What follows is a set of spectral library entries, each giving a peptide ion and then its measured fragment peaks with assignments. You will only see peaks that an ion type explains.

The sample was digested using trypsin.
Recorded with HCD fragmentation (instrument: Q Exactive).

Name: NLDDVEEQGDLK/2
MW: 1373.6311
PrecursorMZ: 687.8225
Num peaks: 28
102.055 21 E immonium
129.103 59 y1-H2O
130.087 27 y1-NH3
147.113 68 y1
200.140 999 a2
201.123 59 internal LD-CO
211.109 67 b2-NH3
228.134 334 b2
229.117 30 internal LD
258.111 20 internal EQ
260.198 91 y2
326.135 24 b3-NH3
343.163 81 b3
344.144 37 internal LDD
375.227 24 y3
430.160 24 internal EQGD
432.248 106 y4
440.180 23 b4-H2O
458.189 106 b4
543.284 18 y5-NH3
560.303 90 y5
800.377 67 y7-H2O
818.389 341 y7
917.455 160 y8
1032.484 237 y9
1129.512 30 y10-H2O
1130.490 37 y10-NH3
1147.512 721 y10
Reliability: confident

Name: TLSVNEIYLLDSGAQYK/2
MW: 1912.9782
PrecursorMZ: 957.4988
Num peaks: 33
101.071 66 Q immonium
102.055 59 E immonium
129.103 154 y1-H2O
136.076 272 Y immonium
147.113 182 y1
187.144 590 a2
215.139 439 b2
216.097 57 internal SGA
244.092 187 internal NE
284.161 385 b3-H2O
302.173 295 b3
310.177 61 y2
343.160 144 internal VNE
357.179 169 internal NEI
383.229 134 b4-H2O
438.237 71 y3
498.258 59 b5-NH3
509.271 56 y4
566.292 154 y5
626.315 70 b6-H2O
644.327 77 b6
653.325 423 y6
740.378 58 b7-NH3
768.354 600 y7
881.442 495 y8
903.456 63 b8-NH3
920.468 61 b8
994.517 479 y9
1157.588 999 y10
1270.652 297 y11
1513.745 170 y13
1514.746 204 y13 M+1
1699.837 138 y15
Reliability: confident

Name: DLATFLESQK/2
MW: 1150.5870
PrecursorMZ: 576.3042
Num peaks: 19
101.071 107 Q immonium
102.055 37 E immonium
120.081 706 F immonium
129.103 256 y1-H2O
130.087 134 y1-NH3
147.113 233 y1
201.124 999 a2
229.118 465 b2
258.146 69 y2-NH3
300.156 115 b3
362.206 197 y3
453.239 35 y8-H2O++
491.250 117 y4
604.330 175 y5
751.397 139 y6
852.447 269 y7
905.475 100 y8-H2O
906.463 62 y8-NH3
923.485 315 y8
Reliability: fairly confident

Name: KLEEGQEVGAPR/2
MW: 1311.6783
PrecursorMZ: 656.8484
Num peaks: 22
101.071 78 Q immonium
101.108 64 a1
102.055 90 E immonium
157.108 63 y1-H2O
158.092 94 y1-NH3
175.119 884 y1
224.174 60 b2-H2O
226.118 77 internal GAP
242.185 171 b2
255.144 97 y2-NH3
272.171 156 y2
353.220 59 b3-H2O
371.229 85 b3
400.230 231 y4
499.296 198 y5
628.341 354 y6
648.336 305 parent-NH3++
813.423 439 y8
942.466 392 y9
1053.495 59 y10-H2O
1071.510 999 y10
1184.598 624 y11
Reliability: confident